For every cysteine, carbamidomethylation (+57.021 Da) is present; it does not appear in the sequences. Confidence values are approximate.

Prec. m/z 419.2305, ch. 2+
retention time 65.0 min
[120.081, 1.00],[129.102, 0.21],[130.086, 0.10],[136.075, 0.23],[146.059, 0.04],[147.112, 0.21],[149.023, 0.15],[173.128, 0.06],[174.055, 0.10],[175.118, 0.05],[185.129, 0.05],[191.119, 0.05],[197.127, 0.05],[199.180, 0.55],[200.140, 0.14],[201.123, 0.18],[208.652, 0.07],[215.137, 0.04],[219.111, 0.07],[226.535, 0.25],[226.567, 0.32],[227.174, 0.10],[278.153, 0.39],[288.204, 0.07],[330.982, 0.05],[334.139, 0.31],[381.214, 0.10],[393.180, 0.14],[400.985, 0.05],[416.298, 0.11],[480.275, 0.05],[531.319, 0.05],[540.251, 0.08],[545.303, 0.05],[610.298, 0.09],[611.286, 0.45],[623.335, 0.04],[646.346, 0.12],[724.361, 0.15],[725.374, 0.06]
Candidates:
1. LLAFDMK: 99%
Modified residues: none
Calculated monoisotopic mass: 836.4466 Da
Intensity explained: 61%
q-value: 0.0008
Observed mass: 836.446 Da
Order not fixed by the main ion series: none
Peak identities: 147.112 y1, 278.153 y2, 393.180 y3, 540.251 y4, 611.286 y5, 724.361 y6, 227.174 b2, 129.102 y1-H2O, 130.086 y1-NH3, 199.180 a2, 185.129 int. LA, 191.119 int. AF-CO, 219.111 int. AF, 334.139 int. AFD, 120.081 Imm-F

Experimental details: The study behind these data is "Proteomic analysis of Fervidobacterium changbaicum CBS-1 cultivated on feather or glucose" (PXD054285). This sample is of Fervidobacterium changbaicum origin. Comparative shotgun proteomics of the thermophilic bacterium Fervidobacterium changbaicum CBS-1 grown anaerobically on chicken feather or glucose as sole carbon source. Cellular proteome and exoproteome were analysed to find enzymes involved in feather keratin degradation. The enzyme used for digestion was trypsin. The mass spectrometer used for acquisition was Orbitrap Exploris 480.